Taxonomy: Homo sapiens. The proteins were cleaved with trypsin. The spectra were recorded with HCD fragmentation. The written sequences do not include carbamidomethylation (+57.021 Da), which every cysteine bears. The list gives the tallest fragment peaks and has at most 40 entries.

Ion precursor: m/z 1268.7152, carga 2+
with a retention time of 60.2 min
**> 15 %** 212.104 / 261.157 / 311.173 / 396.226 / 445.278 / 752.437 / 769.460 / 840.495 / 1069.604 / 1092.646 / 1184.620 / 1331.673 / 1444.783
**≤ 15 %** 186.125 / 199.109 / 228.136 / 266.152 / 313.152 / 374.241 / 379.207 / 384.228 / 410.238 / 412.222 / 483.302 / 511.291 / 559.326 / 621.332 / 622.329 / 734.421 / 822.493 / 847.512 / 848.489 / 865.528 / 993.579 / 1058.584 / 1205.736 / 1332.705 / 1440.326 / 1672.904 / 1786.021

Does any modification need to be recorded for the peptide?
No, nothing to report.

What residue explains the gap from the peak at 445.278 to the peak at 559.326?
A difference of 114.048 is observed; it matches asparagine (N), residue mass 114.043.

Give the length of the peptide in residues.
23 residues.

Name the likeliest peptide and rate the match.
TPNVVQLLQVLFDTQAPLNAINK (prob. 0.99)

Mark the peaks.
199.109: b2+, 212.104: internal-PN, 228.136: internal-VQ, 261.157: y2+, 311.173: internal-PNV, 313.152: b3+, 374.241: y3+, 384.228: a4+, 396.226: internal-APLN, 410.238: internal-PNVV, 412.222: b4+, 445.278: y4+, 511.291: b5+, 559.326: y5+, 621.332: b6-H2O+, 622.329: b6-NH3+, 734.421: b7-H2O+, 752.437: b7+, 769.460: y7+, 840.495: y8+, 847.512: b8-H2O+, 848.489: b8-NH3+, 865.528: b8+, 993.579: b9+, 1069.604: y10+, 1092.646: b10+, 1184.620: y11+, 1205.736: b11+, 1444.783: y13+